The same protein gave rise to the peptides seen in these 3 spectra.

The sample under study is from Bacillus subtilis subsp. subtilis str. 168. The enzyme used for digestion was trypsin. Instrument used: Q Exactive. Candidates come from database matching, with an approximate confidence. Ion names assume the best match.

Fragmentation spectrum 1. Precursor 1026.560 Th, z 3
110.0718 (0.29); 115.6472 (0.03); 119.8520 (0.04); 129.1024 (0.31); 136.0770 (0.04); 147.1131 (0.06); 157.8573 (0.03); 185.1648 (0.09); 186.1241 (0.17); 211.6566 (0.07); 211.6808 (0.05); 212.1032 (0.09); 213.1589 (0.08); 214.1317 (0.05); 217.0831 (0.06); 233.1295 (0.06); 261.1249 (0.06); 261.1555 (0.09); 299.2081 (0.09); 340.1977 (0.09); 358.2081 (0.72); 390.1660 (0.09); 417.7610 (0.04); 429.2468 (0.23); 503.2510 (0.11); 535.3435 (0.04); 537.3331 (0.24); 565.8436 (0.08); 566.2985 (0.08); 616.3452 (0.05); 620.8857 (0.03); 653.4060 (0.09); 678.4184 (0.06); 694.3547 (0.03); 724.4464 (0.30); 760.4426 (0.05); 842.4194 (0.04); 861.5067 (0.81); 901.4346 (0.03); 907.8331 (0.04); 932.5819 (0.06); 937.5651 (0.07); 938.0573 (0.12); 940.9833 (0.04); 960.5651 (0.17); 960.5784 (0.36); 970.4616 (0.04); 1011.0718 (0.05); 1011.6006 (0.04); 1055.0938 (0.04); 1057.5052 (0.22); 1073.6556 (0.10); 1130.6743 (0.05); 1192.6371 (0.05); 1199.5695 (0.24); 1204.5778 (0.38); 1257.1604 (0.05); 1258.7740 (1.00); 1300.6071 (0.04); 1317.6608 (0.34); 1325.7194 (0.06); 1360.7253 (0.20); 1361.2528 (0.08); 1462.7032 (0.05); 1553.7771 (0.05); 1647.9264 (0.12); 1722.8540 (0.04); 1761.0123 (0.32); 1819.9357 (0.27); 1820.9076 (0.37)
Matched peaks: {"imm. H": 110.0718, "y1-18": 129.1024, "imm. Y": 136.0770, "y1": 147.1131, "internal VL-28": 185.1648, "internal GK": 186.1241, "internal PN": 212.1032, "internal VL": 213.1589, "b2": 214.1317, "internal SE": 217.0831, "internal PY-28": 233.1295, "internal PY": 261.1249, "y2": 261.1555, "internal LGK": 299.2081, "y3-18": 340.1977, "y3": 358.2081, "internal PYE": 390.1660, "y4": 429.2468, "internal PYEI": 503.2510, "b10^2": 537.3331, "b11^2": 565.8436, "y5": 566.2985, "b12-18^2": 620.8857, "b6": 653.4060, "b13^2": 678.4184, "y6": 694.3547, "b7": 724.4464, "b8": 861.5067, "y15-18^2": 901.4346, "a9": 932.5819, "b17^2": 937.5651, "b9": 960.5784, "y8": 970.4616, "b18^2": 1011.0718, "y9": 1057.5052, "b10": 1073.6556, "b11": 1130.6743, "y10": 1204.5778, "b12": 1258.7740, "y11": 1317.6608, "b24^2": 1360.7253, "b15": 1647.9264, "y14": 1722.8540, "b16": 1761.0123}
Candidate sequences: {"GRLNVLAHVLGKPYEIIFSEFQHAPNK": "almost certain, 99%"}

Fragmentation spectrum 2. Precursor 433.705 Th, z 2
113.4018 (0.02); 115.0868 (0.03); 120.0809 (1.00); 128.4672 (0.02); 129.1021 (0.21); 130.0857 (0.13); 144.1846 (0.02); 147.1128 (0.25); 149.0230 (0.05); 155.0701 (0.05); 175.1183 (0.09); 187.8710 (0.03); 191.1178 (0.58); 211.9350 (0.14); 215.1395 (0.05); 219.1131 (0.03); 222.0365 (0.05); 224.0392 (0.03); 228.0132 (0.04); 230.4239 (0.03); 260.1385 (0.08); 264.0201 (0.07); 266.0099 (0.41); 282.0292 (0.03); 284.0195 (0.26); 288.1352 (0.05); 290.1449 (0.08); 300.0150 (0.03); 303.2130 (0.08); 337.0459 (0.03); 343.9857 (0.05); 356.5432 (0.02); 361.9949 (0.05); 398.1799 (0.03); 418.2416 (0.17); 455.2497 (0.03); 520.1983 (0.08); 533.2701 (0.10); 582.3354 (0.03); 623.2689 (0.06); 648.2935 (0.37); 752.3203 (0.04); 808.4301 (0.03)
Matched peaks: {"imm. F": 120.0809, "y1-18": 129.1021, "y1-17": 130.0857, "y1": 147.1128, "a2": 191.1178, "b2": 219.1131, "y2": 303.2130, "y6^2": 398.1799, "y3": 418.2416, "y4": 533.2701, "y5": 648.2935}
Candidate sequences: {"AFDDDRK": "almost certain, 99%"}

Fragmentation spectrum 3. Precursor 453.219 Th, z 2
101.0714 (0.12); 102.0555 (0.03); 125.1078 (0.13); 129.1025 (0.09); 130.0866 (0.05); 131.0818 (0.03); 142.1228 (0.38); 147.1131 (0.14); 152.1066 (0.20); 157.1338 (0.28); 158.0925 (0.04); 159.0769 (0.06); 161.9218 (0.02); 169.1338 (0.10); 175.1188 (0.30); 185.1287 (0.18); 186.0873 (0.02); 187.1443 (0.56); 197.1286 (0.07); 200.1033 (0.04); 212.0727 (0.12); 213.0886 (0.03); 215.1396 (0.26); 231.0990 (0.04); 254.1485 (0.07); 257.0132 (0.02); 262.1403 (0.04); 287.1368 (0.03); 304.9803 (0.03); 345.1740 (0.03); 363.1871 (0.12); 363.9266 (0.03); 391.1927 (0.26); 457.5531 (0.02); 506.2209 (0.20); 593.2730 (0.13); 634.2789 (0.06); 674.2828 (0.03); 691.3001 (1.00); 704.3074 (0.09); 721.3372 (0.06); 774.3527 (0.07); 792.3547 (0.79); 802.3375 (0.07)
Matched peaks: {"imm. Q": 101.0714, "imm. E": 102.0555, "internal TG-28": 131.0818, "y1-17": 158.0925, "internal TG": 159.0769, "y1": 175.1188, "internal GQ": 186.0873, "a2": 187.1443, "b2-18": 197.1286, "b2": 215.1396, "b3-18": 254.1485, "y2-17": 287.1368, "y3": 391.1927, "y4": 506.2209, "y5": 634.2789, "y6": 691.3001, "y7": 792.3547}
Candidate sequences: {"LTGQDSER": "almost certain, 99%"}

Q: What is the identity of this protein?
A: 2-oxoglutarate dehydrogenase E1 component (odhA, P23129).

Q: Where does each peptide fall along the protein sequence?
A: GRLNVLAHVLGKPYEIIFSEFQHAPNK (250-276), AFDDDRK (588-594), LTGQDSER (617-624).

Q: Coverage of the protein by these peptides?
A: That is 42 of 944 residues, so 4%.